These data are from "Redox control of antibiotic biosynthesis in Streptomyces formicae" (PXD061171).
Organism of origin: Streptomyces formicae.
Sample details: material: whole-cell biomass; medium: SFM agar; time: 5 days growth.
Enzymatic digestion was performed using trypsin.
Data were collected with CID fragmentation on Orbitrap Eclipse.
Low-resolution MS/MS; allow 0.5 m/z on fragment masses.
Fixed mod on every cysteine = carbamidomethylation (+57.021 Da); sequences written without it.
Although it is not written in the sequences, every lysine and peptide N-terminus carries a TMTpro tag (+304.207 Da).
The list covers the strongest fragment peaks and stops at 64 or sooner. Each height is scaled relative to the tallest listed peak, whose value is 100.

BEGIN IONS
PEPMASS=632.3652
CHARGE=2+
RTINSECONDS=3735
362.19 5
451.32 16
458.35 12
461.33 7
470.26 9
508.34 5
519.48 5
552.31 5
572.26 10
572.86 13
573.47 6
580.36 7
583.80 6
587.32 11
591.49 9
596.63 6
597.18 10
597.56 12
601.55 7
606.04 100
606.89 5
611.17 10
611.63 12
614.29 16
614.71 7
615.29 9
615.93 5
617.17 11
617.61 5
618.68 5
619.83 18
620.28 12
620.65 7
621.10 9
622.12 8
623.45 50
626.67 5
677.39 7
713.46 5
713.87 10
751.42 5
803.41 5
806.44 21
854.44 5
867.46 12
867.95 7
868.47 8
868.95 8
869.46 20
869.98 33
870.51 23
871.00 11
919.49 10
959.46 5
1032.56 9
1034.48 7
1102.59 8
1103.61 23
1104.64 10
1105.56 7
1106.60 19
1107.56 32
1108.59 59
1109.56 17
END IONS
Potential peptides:
1) GVSEEILGR | 0.90
PTMs: only the fixed ones
Theoretical neutral mass: 1262.7155 Da
Protein: L-fuco-beta-pyranose dehydrogenase (KY5_6304c, A0A291QIB2)
Protein positions: 56-64
Taxon: Streptomyces formicae
Order not shown by the fragments: S3-E4, G8-R9
Interpreted peaks:
  362.19 b1+
  458.35 y4+
  461.33 b2+
  587.32 y5+
  623.45 parent-H2O++
  677.39 b4+
  803.41 y7+
  806.44 b5+
  919.49 b6+
  1032.56 b7+